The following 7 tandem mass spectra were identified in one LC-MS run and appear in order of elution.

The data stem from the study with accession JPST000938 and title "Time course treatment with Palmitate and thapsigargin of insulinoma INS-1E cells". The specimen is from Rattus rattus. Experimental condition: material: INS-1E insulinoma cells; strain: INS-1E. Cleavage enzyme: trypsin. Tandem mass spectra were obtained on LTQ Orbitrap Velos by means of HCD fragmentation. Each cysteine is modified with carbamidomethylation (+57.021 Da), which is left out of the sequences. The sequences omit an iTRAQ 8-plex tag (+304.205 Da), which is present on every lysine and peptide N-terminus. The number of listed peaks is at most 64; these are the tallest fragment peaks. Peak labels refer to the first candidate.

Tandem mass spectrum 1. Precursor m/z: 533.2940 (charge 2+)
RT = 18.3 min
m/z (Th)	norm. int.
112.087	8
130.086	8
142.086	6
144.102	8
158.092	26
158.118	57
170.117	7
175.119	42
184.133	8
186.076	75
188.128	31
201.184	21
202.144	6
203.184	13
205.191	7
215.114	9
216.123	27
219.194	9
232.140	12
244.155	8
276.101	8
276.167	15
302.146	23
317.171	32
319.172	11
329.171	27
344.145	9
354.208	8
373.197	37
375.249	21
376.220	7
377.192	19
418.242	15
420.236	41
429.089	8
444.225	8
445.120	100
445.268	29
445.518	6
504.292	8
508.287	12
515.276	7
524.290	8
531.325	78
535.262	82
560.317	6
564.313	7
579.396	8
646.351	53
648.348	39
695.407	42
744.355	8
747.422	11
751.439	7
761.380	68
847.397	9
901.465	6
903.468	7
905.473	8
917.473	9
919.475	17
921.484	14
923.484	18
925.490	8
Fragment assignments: 112.09 Imm-R-NH3, 158.09 y1-NH3, 175.12 y1, 215.11 y2-NH3, 232.14 y2, 302.15 y3-NH3, 319.17 y3, 418.24 y4, 420.24 b1, 524.29 precursor-H2O²⁺, 531.33 y5, 535.26 b2, 646.35 y6, 648.35 b3, 747.42 b4
First choice: DDIVSGR - 99%
Residues whose order the peaks leave open: none

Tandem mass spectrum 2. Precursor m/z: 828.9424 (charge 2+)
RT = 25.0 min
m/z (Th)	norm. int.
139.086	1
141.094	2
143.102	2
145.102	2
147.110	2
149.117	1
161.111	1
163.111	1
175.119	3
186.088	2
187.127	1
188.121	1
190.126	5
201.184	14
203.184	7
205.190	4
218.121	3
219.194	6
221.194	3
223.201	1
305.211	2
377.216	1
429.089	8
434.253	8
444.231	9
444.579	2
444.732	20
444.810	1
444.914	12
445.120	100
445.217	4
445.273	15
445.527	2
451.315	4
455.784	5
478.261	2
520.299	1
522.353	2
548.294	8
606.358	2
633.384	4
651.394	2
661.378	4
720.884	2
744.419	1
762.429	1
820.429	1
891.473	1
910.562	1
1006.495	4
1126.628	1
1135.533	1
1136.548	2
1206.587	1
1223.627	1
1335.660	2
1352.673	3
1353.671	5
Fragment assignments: 305.21 intact tag, 434.25 b1, 451.32 y1, 520.30 a2, 522.35 y2, 548.29 b2, 633.38 a3, 651.39 y3, 661.38 b3, 744.42 b4-H2O, 762.43 b4, 820.43 precursor-NH3²⁺, 891.47 b5, 1006.50 b6, 1135.53 b7, 1223.63 y8
First choice: ENITEDEAK - 90%
Residues whose order the peaks leave open: none

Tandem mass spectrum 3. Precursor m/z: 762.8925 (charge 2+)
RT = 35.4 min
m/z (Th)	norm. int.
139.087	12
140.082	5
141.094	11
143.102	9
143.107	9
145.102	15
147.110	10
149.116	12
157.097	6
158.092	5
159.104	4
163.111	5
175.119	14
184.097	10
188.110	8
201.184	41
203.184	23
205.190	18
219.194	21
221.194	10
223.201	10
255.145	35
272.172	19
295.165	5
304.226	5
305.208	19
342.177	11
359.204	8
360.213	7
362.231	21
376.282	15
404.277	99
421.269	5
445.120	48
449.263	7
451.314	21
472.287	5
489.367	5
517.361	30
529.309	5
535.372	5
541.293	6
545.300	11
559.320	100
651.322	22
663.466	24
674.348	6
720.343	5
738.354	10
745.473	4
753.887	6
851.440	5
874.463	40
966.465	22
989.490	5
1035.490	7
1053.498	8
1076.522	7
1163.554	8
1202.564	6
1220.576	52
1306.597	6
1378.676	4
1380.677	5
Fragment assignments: 158.09 y1-NH3, 175.12 y1, 255.15 y2-NH3, 272.17 y2, 305.21 intact tag, 342.18 y3-NH3, 359.20 y3, 362.23 b1, 421.27 a2, 449.26 b2, 472.29 y4, 559.32 y5, 651.32 b4, 674.35 y6, 720.34 b5-H2O, 738.35 b5, 753.89 precursor-H2O²⁺, 851.44 b6, 874.46 y8, 966.47 b7, 989.49 y9, 1035.49 b8-H2O, 1053.50 b8, 1076.52 y10, 1163.55 y11
First choice: GSSDSLDSLSPR - 99%
Residues whose order the peaks leave open: none

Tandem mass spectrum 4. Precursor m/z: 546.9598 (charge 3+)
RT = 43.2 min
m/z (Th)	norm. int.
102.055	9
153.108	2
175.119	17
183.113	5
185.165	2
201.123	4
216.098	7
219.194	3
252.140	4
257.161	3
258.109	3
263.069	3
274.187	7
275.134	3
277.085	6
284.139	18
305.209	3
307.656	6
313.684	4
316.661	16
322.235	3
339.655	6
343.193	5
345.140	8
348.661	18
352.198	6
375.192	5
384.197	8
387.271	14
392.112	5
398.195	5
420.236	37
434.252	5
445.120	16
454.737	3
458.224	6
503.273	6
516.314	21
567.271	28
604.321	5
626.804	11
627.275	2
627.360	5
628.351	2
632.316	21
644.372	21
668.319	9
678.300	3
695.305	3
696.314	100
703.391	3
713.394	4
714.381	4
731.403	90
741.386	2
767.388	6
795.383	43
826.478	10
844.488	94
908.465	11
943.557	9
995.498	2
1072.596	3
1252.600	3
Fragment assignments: 102.06 Imm-E, 175.12 y1, 183.11 int(LS-H2O), 201.12 int(LS), 216.10 int(SQ), 257.16 y2-NH3, 258.11 int(QE), 274.19 y2, 277.09 int(M[+15.9949]E), 305.21 intact tag, 313.68 y5-H2O²⁺, 345.14 int(SQE), 387.27 y3, 420.24 b1, 458.22 int(LSQE), 503.27 b2-CH4SO, 516.31 y4, 567.27 b2, 632.32 b3-CH4SO, 644.37 y5, 668.32 a3, 678.30 b3-H2O, 696.31 b3, 713.39 y6-H2O, 714.38 y6-NH3, 731.40 y6, 767.39 a4, 795.38 b4, 826.48 y7-H2O, 844.49 y7, 908.47 b5, 943.56 y8, 995.50 b6, 1072.60 y9, 1252.60 b8
First choice: DM[+15.9949]EVLSQEIVR - 99%
Residues whose order the peaks leave open: none

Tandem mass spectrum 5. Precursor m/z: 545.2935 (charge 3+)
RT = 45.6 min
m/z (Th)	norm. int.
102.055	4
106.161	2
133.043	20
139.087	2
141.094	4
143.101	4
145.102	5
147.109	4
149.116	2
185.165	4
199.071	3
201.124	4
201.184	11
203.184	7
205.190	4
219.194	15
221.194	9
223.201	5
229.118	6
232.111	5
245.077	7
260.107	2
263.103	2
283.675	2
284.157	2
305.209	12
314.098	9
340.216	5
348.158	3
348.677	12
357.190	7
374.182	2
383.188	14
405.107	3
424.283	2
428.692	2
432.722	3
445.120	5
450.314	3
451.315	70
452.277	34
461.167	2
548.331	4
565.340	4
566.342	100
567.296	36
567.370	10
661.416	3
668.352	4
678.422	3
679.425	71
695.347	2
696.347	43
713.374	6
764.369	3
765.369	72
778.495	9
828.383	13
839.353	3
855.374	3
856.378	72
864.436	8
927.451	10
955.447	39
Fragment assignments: 102.06 Imm-E, 133.04 Imm-C(cam), 201.12 int(LD-CO), 229.12 int(LD), 232.11 int(CV-CO), 245.08 int(DE), 260.11 int(CV), 283.68 y2²⁺, 305.21 intact tag, 340.22 y3²⁺, 405.11 int(DEC), 424.28 a1, 451.32 y1, 452.28 b1, 548.33 y2-H2O, 566.34 y2, 661.42 y3-H2O, 668.35 a3, 679.43 y3, 696.35 b3, 778.50 y4, 828.38 a4, 856.38 b4, 927.45 a5, 955.45 b5
First choice: FDECVLDK - 99%
Residues whose order the peaks leave open: D2-E3

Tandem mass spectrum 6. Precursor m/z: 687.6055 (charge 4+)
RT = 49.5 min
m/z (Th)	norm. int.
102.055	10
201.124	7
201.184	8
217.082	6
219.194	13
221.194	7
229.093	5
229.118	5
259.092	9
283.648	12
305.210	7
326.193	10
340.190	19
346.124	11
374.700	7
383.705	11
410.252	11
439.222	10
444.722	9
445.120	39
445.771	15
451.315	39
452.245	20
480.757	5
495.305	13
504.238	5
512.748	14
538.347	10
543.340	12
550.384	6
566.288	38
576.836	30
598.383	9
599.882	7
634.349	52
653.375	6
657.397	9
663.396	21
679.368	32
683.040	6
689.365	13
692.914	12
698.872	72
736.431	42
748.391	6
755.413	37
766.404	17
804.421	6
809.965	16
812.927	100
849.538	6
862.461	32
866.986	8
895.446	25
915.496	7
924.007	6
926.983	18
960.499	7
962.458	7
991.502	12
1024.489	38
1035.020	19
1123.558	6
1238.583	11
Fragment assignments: 102.06 Imm-E, 201.12 int(LS), 217.08 int(SE), 229.12 int(EV), 259.09 int(EE), 305.21 intact tag, 346.12 int(SEE), 410.25 y4²⁺, 445.77 y5²⁺, 451.32 y1, 452.25 b1, 495.31 y6²⁺, 566.29 b2, 576.84 y7²⁺, 634.35 y8²⁺, 663.40 y3, 679.37 b3, 698.87 y9²⁺, 748.39 b4-H2O, 755.41 y10²⁺, 766.40 b4, 812.93 y11²⁺, 862.46 y12²⁺, 895.45 b5, 926.98 y13²⁺, 960.50 b6-CH4SO, 991.50 y14²⁺, 1024.49 b6, 1035.02 y15²⁺, 1123.56 b7, 1238.58 b8
First choice: M[+15.9949]NLSEEVDLEDYVARPDK - 99%
Residues whose order the peaks leave open: P16-D17

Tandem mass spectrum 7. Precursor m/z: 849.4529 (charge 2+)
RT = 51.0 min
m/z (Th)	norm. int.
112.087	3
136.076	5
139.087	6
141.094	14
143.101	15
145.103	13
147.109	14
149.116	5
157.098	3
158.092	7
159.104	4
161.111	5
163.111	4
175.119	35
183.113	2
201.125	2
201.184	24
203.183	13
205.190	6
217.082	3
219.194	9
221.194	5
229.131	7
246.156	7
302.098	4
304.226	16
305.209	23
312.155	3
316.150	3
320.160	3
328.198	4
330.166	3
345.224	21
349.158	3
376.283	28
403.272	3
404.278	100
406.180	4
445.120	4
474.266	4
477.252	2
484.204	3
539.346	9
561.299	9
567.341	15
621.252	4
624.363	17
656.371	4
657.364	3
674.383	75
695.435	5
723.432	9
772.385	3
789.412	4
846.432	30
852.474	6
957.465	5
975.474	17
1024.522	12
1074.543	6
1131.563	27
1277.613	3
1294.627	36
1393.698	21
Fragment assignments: 112.09 Imm-R-NH3, 136.08 Imm-Y, 157.10 int(GV), 158.09 y1-NH3, 175.12 y1, 183.11 int(LS-H2O), 201.13 int(LS), 217.08 int(SE), 229.13 y2-NH3, 246.16 y2, 302.10 int(EGD), 305.21 intact tag, 312.16 int(LSE-H2O), 316.15 int(DLS), 320.16 int(YGV), 328.20 y3-NH3, 330.17 int(LSE), 345.22 y3, 376.28 a1, 404.28 b1, 474.27 y4, 539.35 a2, 561.30 y5, 567.34 b2, 624.36 b3, 656.37 y6-H2O, 657.36 y6-H2O isotope, 674.38 y6, 695.44 a4, 723.43 b4, 772.39 y7-NH3, 789.41 y7, 846.43 y8, 852.47 b5, 957.47 y9-H2O, 975.47 y9, 1024.52 b7, 1074.54 y10, 1131.56 y11, 1294.63 y12
First choice: VYGVEGDLSEVAR - 99%
Residues whose order the peaks leave open: none